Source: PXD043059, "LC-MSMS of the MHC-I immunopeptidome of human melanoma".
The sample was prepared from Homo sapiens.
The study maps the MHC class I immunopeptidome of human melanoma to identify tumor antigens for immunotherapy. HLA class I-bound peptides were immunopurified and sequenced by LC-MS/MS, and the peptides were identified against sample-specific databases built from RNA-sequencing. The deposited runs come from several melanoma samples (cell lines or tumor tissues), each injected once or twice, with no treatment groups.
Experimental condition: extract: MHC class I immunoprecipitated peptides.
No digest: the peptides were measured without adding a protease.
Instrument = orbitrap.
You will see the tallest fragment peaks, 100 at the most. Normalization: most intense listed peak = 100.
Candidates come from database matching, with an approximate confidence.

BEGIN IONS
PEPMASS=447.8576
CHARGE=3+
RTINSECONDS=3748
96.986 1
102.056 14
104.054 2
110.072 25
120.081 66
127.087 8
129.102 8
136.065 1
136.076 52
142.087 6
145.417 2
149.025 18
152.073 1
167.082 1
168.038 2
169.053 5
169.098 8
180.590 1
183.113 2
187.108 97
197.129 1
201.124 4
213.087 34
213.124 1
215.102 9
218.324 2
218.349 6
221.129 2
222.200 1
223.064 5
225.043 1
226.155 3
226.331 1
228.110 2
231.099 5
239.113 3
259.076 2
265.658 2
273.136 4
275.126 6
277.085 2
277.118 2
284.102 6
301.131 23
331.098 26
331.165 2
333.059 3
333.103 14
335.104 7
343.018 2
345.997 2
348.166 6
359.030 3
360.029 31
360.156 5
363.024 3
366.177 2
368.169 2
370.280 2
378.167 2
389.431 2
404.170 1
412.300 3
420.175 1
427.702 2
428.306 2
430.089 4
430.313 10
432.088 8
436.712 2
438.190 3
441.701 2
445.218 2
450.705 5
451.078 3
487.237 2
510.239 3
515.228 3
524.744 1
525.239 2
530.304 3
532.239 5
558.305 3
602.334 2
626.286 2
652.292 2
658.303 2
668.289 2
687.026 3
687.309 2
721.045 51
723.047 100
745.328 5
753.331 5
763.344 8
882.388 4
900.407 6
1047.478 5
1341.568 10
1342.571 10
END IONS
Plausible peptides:
1) DVYHHTFFEM[Oxidation] [0.99]
Calculated mass: 1340.5496 Da
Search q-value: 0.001
Residues the ladder does not order: D1-V2, E9-M10
Assigned peaks:
| m/z | ion |
|---|---|
| 102.056 | immonium E |
| 104.054 | immonium M |
| 110.072 | immonium H |
| 120.081 | immonium F |
| 136.076 | immonium Y |
| 187.108 | a2 |
| 215.102 | b2 |
| 231.099 | y2-CH4SO |
| 277.085 | y2-H2O |
| 360.156 | b3-H2O |
| 368.169 | b6-H2O++ |
| 378.167 | b3 |
| 438.190 | int. YHH |
| 441.701 | b7-H2O++ |
| 450.705 | b7++ |
| 515.228 | b4 |
| 525.239 | y4-CH4SO |
| 626.286 | y5-CH4SO |
| 652.292 | b5 |
| 753.331 | b6 |
| 763.344 | y6-CH4SO |
| 882.388 | b7-H2O |
| 900.407 | b7 |
| 1047.478 | b8 |
| 1341.568 | precursor |
| 1342.571 | precursor isotope |